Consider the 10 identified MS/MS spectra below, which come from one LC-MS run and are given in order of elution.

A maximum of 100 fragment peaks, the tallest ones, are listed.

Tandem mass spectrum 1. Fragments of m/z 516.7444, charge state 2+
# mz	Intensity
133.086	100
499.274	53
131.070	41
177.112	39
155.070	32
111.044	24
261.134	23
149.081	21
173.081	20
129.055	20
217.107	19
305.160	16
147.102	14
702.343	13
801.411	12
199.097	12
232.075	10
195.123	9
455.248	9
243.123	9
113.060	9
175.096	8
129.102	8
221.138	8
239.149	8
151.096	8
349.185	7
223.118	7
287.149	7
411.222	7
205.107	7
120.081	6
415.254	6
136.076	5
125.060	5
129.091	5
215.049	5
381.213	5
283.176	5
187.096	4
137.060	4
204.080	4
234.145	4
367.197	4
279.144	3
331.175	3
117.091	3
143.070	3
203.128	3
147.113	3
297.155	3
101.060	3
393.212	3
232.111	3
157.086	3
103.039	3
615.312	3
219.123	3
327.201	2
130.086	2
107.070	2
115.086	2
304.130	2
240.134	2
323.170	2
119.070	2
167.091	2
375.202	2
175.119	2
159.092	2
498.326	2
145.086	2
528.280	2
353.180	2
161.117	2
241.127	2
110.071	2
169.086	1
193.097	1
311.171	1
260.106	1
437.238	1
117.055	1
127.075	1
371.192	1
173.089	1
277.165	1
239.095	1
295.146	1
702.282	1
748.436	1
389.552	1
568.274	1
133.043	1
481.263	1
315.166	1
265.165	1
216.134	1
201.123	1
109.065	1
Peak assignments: 147.113 y1 +K; 234.145 y2 +S; 381.213 y3 +F; 528.280 y4 +F; 615.312 y5 +S; 702.343 y6 +S; 801.411 y7 +V; 232.075 b2 +AC(+57.02); 129.102 y1-H2O; 130.086 y1-NH3; 216.134 y2-H2O; 204.080 a2; 120.081 F immonium; 133.043 C(cam) immonium
Ranking:
1. AC(+57.02)VSSFFSK (0.90)

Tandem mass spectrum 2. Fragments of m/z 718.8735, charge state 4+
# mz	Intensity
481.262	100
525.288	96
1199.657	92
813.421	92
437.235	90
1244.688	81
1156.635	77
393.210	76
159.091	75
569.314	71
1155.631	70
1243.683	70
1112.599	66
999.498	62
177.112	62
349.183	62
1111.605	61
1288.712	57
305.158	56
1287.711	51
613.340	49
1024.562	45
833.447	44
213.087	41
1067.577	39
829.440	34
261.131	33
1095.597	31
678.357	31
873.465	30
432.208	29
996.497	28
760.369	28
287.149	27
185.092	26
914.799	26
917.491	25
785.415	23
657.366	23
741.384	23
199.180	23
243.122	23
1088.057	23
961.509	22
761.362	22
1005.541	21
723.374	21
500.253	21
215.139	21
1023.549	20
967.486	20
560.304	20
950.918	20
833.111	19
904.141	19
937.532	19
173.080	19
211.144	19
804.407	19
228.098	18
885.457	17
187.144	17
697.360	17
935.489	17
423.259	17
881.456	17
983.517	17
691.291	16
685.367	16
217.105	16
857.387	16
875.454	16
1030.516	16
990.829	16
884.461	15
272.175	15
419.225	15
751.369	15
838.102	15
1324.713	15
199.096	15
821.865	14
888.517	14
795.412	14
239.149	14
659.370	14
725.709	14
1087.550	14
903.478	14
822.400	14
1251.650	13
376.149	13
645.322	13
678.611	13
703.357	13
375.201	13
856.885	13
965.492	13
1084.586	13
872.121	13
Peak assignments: 423.259 y3 +YIK; 937.532 y8; 1024.562 y9 +S; 1095.597 y10 +A; 1087.550 y20 2+; 833.111 y23 3+ +PLI; 376.149 b3 +YPD; 261.131 y4-NH3 2+; 833.447 y23 3+ M+1; 1088.057 y20 2+ M+1
Ranking:
1. YPDPLIHANDSVQVDIASGKITDYIK (0.90)

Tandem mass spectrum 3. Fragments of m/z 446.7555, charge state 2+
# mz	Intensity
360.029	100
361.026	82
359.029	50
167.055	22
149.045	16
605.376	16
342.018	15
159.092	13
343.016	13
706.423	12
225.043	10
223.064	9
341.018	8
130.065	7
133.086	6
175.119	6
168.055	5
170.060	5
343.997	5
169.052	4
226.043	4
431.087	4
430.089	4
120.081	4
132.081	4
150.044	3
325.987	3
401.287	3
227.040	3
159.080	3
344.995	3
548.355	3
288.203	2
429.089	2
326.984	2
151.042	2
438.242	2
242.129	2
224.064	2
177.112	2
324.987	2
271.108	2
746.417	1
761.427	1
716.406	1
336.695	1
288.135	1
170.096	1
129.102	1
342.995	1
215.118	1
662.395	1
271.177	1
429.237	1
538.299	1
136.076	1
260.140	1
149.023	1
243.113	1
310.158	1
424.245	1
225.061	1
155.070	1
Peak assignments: 175.119 y1 +R; 288.203 y2 +L; 401.287 y3 +L; 548.355 y4 +F; 605.376 y5 +G; 706.423 y6 +T; 288.135 b2 +WT; 271.177 y2-NH3; 260.140 a2; 438.242 precursor-NH3 2+; 120.081 F immonium; 159.092 W immonium
Ranking:
1. WTGFLLR (0.90)

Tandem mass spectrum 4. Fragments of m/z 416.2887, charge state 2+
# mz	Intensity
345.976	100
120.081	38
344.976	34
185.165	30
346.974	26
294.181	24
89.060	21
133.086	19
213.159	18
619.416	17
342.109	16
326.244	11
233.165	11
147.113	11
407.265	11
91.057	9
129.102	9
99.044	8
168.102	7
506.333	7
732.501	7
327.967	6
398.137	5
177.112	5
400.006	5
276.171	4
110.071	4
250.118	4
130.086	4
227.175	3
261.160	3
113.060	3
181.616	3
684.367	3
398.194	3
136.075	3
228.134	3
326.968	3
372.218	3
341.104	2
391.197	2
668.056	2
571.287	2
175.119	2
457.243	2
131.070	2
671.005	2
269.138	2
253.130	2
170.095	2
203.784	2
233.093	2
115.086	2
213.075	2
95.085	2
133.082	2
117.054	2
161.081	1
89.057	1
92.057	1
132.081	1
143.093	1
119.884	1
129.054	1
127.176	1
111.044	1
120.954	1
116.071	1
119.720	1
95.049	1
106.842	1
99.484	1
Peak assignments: 147.113 y1 +K; 294.181 y2 +F; 407.265 y3 +L; 506.333 y4 +V; 619.416 y5 +I; 732.501 y6 +L; 213.159 b2 +VL; 326.244 b3 +I; 129.102 y1-H2O; 130.086 y1-NH3; 276.171 y2-H2O; 185.165 a2; 120.081 F immonium
Ranking:
1. VLIVLFK (0.99)

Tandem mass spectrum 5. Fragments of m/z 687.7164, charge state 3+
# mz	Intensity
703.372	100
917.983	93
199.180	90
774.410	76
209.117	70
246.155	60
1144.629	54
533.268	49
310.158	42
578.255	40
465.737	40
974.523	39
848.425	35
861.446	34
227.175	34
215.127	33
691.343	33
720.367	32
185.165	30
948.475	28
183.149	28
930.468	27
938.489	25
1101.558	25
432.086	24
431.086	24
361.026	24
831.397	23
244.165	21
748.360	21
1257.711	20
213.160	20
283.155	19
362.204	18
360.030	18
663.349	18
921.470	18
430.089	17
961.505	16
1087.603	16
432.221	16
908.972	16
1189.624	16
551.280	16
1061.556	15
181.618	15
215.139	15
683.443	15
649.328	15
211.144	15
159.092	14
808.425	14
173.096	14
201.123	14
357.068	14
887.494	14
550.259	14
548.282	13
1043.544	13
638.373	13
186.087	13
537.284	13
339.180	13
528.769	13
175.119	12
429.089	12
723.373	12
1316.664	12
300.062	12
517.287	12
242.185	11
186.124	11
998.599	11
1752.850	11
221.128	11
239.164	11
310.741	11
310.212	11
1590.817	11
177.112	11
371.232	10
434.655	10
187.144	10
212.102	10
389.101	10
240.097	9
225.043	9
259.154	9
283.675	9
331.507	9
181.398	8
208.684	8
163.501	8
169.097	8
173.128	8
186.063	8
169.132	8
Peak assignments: 175.119 y1 +R; 246.155 y2 +A; 432.221 y4 +AD; 533.268 y5 +T; 703.372 y7 +GL; 774.410 y8 +A; 887.494 y9 +I; 1144.629 y12 +GIS; 1257.711 y13 +L; 917.983 y18 2+; 227.175 b2 +II; 974.523 b9; 1087.603 b10 +I; 908.972 y18-H2O 2+; 199.180 a2; 578.255 internal PIDDH; 691.343 internal PIDDHL
Ranking:
1. IIPIDDHLGISIAGLTADAR (0.99)

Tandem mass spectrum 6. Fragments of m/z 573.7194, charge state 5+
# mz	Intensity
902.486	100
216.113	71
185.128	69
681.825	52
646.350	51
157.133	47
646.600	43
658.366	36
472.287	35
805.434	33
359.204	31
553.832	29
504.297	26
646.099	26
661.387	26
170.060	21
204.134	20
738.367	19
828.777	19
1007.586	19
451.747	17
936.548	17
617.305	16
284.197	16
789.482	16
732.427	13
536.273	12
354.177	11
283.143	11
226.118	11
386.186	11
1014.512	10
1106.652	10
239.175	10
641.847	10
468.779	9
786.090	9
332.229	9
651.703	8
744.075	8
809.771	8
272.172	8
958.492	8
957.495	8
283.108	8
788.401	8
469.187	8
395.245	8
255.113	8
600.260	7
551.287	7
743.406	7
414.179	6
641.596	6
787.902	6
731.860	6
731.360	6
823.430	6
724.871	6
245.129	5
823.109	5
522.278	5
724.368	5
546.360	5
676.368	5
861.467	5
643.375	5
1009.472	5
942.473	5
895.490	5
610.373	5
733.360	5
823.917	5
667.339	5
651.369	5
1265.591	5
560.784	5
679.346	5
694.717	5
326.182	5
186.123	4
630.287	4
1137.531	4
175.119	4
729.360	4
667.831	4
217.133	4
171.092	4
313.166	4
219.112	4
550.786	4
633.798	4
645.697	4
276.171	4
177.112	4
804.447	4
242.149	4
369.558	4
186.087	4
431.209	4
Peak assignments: 204.134 y2 +GK; 332.229 y3 +K; 546.360 y5 +TI; 661.387 y6 +D; 789.482 y7 +K; 395.245 y7 2+; 936.548 y8 +F; 468.779 y8 2+; 1007.586 y9 +A; 504.297 y9 2+; 1106.652 y10 +V; 553.832 y10 2+; 369.558 y10 3+; 610.373 y11 2+ +L; 651.369 y17 3+; 743.406 y19 3+ +FE; 786.090 y21 3+ +GA; 809.771 y22 3+ +A; 828.777 y23 3+ +G; 185.128 b2 +AL; 284.197 b3 +V; 186.123 y2-H2O; 643.375 y6-H2O; 804.447 y14-H2O 2+; 157.133 a2; 186.087 internal GAG; 226.118 internal PGA; 354.177 internal PGAGA; 651.703 y17 3+ M+1
Ranking:
1. ALVPGAGAFEVRAYNELVAFKDTIKGK (0.99)

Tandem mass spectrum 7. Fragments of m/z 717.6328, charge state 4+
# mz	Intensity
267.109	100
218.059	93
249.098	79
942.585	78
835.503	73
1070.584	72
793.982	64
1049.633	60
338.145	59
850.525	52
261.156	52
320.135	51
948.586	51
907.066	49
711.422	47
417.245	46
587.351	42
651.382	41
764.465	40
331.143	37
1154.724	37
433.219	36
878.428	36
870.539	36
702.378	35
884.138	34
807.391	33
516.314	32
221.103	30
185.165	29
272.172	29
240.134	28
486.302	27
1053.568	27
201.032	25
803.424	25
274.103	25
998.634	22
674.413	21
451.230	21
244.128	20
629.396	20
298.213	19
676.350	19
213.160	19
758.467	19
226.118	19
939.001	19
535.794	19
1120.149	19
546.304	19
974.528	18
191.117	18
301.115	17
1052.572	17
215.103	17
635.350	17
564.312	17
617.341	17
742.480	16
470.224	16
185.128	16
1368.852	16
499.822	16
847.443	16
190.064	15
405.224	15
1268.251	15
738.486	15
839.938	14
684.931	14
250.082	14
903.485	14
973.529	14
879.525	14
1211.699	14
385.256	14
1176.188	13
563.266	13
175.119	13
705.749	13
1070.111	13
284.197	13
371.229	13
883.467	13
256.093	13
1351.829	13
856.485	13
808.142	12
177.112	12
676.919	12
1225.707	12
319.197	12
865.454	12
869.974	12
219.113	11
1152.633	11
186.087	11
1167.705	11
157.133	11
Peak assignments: 319.197 y3 +TAK; 563.266 y5 +ED; 676.350 y6 +I; 807.391 y7 +M; 878.428 y8 +A; 219.113 b2 +FA; 847.443 b8; 903.485 b16 2+; 939.001 b17 2+ +A; 191.117 a2
Ranking:
1. FASTRVGQFVIERADKALAMIEDTAK (0.90)
Likely co-fragmented peptide: EHALLAFTLGVKQLIVGVNK, charge 3, m/z 717.43; its peaks: 261.156 y2; 267.109 b2; 338.145 b3; 417.245 y4; 451.230 b4; 516.314 y5; 564.312 b5; 629.396 y6; 635.350 b6; 742.480 y7; 870.539 y8; 883.467 b8; 998.634 y9; 1053.568 b10; 1152.633 b11; 1154.724 y11; 1368.852 y13

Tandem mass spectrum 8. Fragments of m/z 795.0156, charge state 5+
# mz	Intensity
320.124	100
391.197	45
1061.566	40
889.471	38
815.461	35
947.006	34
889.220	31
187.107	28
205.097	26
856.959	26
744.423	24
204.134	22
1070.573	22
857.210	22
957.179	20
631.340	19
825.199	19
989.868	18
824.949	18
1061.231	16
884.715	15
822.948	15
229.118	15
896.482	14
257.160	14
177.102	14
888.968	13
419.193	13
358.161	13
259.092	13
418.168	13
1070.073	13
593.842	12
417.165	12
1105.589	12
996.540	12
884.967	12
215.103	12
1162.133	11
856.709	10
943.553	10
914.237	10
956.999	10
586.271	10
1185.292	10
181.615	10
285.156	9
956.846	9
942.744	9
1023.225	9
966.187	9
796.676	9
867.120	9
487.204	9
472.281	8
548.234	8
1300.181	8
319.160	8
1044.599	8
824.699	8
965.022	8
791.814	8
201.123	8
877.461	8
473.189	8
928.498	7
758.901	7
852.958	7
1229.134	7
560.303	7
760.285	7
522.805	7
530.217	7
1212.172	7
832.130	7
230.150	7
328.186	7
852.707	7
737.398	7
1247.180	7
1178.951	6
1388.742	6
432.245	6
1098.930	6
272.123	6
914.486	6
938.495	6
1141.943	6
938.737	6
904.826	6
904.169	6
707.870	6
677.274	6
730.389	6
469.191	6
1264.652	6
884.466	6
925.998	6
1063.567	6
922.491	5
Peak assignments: 204.134 y2 +GK; 319.160 y3 +D; 432.245 y4 +L; 560.303 y5 +Q; 631.340 y6 +A; 744.423 y7 +L; 815.461 y8 +A; 943.553 y9 +K; 472.281 y9 2+; 1044.599 y10 +T; 522.805 y10 2+; 593.842 y12 2+ +AA; 1388.742 y14 +SD; 758.901 y15 2+ +Q; 822.948 y16 2+ +K; 896.482 y17 2+ +F; 947.006 y18 2+ +T; 996.540 y19 2+ +V; 1070.073 y20 2+ +F; 1105.589 y21 2+ +A; 737.398 y21 3+; 1162.133 y22 2+ +L; 1247.180 y24 2+ +AV; 956.846 y27 3+ +C(+57.02)SK; 989.868 y28 3+ +V; 1061.231 y30 3+ +DV; 1098.930 y31 3+ +I; 1141.943 y32 3+ +E; 205.097 b2 +FG; 320.124 b3 +D; 419.193 b4 +V; 548.234 b5 +E; 677.274 b6 +E; 187.107 y2-NH3; 938.495 y18-NH3 2+; 1061.566 y20-NH3 2+; 177.102 a2; 391.197 a4; 201.123 internal VT; 215.103 internal DV; 229.118 internal VE; 230.150 internal TK; 257.160 internal KQ; 259.092 internal EE; 272.123 internal GDV; 328.186 internal IDV; 358.161 internal VEE; 473.189 internal DVEE; 487.204 internal EEID; 957.179 y27 3+ M+1; 1070.573 y20 2+ M+1
Ranking:
1. FGDVEEIDVVC(+57.02)SKAVLAFVTFKQSDAATKALAQLDGK (0.99)

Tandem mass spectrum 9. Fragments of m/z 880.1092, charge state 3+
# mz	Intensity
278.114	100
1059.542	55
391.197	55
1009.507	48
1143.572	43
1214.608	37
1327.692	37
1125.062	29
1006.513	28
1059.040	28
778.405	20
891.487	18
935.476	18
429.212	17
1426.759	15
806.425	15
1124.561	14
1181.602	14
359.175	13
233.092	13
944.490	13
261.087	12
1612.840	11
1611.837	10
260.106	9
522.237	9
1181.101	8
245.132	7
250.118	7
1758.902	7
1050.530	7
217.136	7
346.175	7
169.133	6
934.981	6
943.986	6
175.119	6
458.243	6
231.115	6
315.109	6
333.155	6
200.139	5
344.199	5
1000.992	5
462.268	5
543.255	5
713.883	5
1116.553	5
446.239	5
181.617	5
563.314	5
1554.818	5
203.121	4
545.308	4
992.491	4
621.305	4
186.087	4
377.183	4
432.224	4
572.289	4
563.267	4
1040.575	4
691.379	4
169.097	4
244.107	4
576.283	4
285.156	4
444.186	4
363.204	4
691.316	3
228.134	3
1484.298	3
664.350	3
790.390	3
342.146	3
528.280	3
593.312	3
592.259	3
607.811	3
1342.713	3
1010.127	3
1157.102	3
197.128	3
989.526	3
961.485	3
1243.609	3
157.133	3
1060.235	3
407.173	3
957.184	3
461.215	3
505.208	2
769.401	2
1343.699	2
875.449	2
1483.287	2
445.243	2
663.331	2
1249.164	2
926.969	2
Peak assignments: 175.119 y1 +R; 462.268 y4 +SSI; 563.314 y5 +T; 778.405 y7 +SQ; 891.487 y8 +I; 1006.513 y9 +D; 1143.572 y10 +H; 572.289 y10 2+; 1214.608 y11 +A; 607.811 y11 2+; 1327.692 y12 +L; 664.350 y12 2+; 1426.759 y13 +V; 713.883 y13 2+; 1554.818 y14 +Q; 1611.837 y15 +G; 806.425 y15 2+; 1758.902 y16 +F; 943.986 y17 2+ +Q; 1009.507 y18 2+ +M; 1059.040 y19 2+ +V; 1124.561 y20 2+ +M; 1181.101 y21 2+ +L; 278.114 b2 +YN; 391.197 b3 +L; 522.237 b4 +M; 621.305 b5 +V; 445.243 y4-NH3; 545.308 y5-H2O; 769.401 y14-NH3 2+; 934.981 y17-H2O 2+; 935.476 y17-NH3 2+; 1000.992 y18-NH3 2+; 1050.530 y19-NH3 2+; 261.087 b2-NH3; 505.208 b4-NH3; 250.118 a2; 363.204 a3; 593.312 a5; 186.087 internal GQ; 200.139 internal NL-CO; 203.121 internal MV-CO; 217.136 internal LM-CO; 228.134 internal NL; 231.115 internal MV; 245.132 internal LM; 260.106 internal MQ; 285.156 internal GQV; 333.155 internal QFG; 344.199 internal LMV; 359.175 internal NLM; 407.173 internal MQF; 432.224 internal FGQV; 458.243 internal NLMV; 461.215 internal QFGQ; 944.490 y17 2+ M+1; 1059.542 y19 2+ M+1; 1125.062 y20 2+ M+1; 1181.602 y21 2+ M+1; 1612.840 y15 M+1
Ranking:
1. YNLMVMQFGQVLAHDISQTSSIR (0.99)

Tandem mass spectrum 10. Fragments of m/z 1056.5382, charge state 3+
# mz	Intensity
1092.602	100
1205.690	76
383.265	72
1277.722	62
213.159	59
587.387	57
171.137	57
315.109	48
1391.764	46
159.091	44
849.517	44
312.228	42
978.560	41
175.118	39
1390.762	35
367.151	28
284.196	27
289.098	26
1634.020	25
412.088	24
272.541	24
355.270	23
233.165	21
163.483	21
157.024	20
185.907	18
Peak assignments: 175.118 y1 +R; 587.387 y5; 849.517 y7 +YV; 978.560 y8 +E; 1092.602 y9 +N; 1205.690 y10 +L; 1390.762 y12 +NA; 213.159 b2 +VL; 312.228 b3 +V; 383.265 b4 +A; 355.270 a4; 284.196 internal LVA; 289.098 internal C(+57.02)Q; 159.091 W immonium; 1391.764 y12 M+1
Ranking:
1. VLVAIC(+57.02)QIC(+57.02)FDASNWNALNEYVSLLVR (0.90)

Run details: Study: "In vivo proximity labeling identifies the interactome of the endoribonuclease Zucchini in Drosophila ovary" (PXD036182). Species of origin: Drosophila melanogaster. TurboID proximity labeling in Drosophila ovaries was used to map the proximal proteome of the piRNA biogenesis endoribonuclease Zucchini (Zuc). Biotinylated peptides from ovaries expressing Zuc-TurboID were compared with a control TurboID construct, here a nuclear export signal (NES) TurboID. Conditions of this sample: material: ovary; extract: streptavidin-enriched biotinylated peptides. The proteins had been digested by trypsin. Precursors were fragmented using HCD; instrument: Orbitrap Eclipse.